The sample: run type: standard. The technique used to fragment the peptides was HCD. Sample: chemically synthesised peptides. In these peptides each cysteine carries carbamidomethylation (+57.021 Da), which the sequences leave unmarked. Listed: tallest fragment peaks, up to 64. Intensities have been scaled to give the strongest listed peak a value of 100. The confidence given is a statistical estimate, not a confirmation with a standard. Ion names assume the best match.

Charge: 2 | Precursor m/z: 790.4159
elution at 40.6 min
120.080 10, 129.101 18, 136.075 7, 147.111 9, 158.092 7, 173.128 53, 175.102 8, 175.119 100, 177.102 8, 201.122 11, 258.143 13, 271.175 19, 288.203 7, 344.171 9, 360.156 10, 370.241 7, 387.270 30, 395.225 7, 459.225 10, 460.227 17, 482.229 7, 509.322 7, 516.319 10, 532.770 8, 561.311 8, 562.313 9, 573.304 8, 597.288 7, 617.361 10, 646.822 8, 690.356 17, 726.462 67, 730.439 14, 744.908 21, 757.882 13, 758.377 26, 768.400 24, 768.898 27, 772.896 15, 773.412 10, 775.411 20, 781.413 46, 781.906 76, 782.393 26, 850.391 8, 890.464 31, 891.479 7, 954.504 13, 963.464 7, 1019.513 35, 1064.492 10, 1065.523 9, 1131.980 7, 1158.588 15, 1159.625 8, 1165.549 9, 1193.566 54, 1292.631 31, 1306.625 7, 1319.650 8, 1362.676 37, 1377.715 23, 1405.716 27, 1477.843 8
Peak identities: 175.12: y1 +R; 288.20: y2 +I; 387.27: y3 +V; 516.32: y4 +E; 617.36: y5 +T; 730.44: y6 +L; 890.46: y7 +C; 1019.51: y8 +E; 201.12: b2 +SI; 258.14: b3 +G; 561.31: b5 +FR; 690.36: b6 +E; 850.39: b7 +C; 963.46: b8 +L; 532.77: b9(2+) +T; 1193.57: b10 +E; 597.29: b10(2+); 1292.63: b11 +V; 646.82: b11(2+); 1405.72: b12 +I; 158.09: y1-17; 271.18: y2-17; 370.24: y3-17; 1158.59: y9-17; 1362.68: y11-17; 173.13: a2; 1377.72: a12; 781.41: prec-18(2+); 781.91: prec-17(2+); 120.08: immonium F
Peptide candidates:
  SIGFRECLTEVIR [near certain, 99%]
Modified residues: only the fixed ones
Chemical formula: C68H114N20O21S
Monoisotopic mass: 1578.8188 Da
Precursor error: -1.0 ppm
Bond coverage: 10 of 12
Stretches of unproven order: S1-I2, F4-R5